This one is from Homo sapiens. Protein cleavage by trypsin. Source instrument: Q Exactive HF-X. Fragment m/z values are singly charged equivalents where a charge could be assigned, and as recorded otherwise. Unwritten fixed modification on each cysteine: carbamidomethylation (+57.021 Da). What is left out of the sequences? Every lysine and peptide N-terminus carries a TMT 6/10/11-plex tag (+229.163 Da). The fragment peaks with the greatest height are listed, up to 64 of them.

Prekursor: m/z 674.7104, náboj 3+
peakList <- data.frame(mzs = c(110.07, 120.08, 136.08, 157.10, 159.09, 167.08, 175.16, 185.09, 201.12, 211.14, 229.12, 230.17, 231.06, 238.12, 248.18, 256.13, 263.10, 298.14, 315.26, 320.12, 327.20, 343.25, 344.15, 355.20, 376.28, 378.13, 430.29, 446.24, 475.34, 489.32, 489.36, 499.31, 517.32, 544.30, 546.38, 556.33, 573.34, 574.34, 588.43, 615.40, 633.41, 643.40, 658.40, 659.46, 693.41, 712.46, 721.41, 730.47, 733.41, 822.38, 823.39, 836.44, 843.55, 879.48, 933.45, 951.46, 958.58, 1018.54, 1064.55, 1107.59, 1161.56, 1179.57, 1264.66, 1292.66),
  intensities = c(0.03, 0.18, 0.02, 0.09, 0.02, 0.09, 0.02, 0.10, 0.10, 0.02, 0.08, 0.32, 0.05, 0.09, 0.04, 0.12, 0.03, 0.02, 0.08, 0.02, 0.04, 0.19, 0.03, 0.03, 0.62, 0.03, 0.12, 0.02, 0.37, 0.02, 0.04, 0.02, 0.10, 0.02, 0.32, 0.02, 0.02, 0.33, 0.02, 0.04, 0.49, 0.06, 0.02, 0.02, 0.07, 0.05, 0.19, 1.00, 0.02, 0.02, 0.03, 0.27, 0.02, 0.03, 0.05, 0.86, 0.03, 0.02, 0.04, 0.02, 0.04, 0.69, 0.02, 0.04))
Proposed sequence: LSSGFDDIDLPSAVK
Probability correct: 0.99
Elemental formula: C85[13C]8H150N18[15N]2O29; Monoisotopic mass: 2021.1087 Da; Bond coverage: 14 of 14; Protein match: Plakophilin-3 (PKP3, Q9Y446); Protein positions: 312-326; Precursor neutral mass: 2021.109 Da
Peaks accounted for:
120.08,imm(F)
157.10,PS-28 internal
167.08,PS-18 internal
185.09,PS internal
201.12,DI-28 internal
211.14,LP internal
229.12,DI internal
230.17,tag ion
231.06,DD internal
238.12,PSA-18 internal
256.13,PSA internal
263.10,FD internal
315.26,a1
320.12,GFD internal
343.25,b1
344.15,DDI internal
355.20,PSAV internal
376.28,y1
378.13,FDD internal
430.29,b2
475.34,y2
489.32,a3
499.31,b3-18
517.32,b3
546.38,y3
556.33,b4-18
574.34,b4
615.40,y4-18
633.41,y4
693.41,a5
712.46,y5-18
721.41,b5
730.47,y5
836.44,b6
843.55,y6
933.45,b7-18
951.46,b7
958.58,y7
1064.55,b8
1161.56,b9-18
1179.57,b9
1264.66,a10
1292.66,b10